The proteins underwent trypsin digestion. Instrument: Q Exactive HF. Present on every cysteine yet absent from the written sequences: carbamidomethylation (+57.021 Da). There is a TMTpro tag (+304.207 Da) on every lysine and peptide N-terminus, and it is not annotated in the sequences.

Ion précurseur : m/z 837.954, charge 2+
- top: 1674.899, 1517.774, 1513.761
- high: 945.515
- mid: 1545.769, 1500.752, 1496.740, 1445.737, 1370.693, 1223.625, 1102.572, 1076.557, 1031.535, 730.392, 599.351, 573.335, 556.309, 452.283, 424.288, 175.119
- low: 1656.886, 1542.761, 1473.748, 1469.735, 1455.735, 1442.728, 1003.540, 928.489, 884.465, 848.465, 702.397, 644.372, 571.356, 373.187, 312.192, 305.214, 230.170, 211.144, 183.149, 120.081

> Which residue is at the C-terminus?
R, that is, arginine.

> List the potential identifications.
FFMPGFAPLTSR, 99%

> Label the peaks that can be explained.
  175.12 y1 +R
  573.34 y5
  644.37 y6 +A
  848.47 y8 +GF
  945.52 y9 +P
  1076.56 y10 +M
  1223.63 y11 +F
  452.28 b1 +F
  599.35 b2 +F
  730.39 b3 +M
  884.47 b5 +PG
  1031.54 b6 +F
  1102.57 b7 +A
  556.31 y5-17
  928.49 y9-17
  424.29 a1
  571.36 a2
  702.40 a3
  1003.54 a6
  1674.90 p
  312.19 int(PLT)
  373.19 int(PGFA)
  120.08 imm. F
  305.21 tag ion

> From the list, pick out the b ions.
b1, b2, b3, b5, b6 and b7.

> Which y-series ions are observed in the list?
y1, y5, y6, y8, y9, y10 and y11.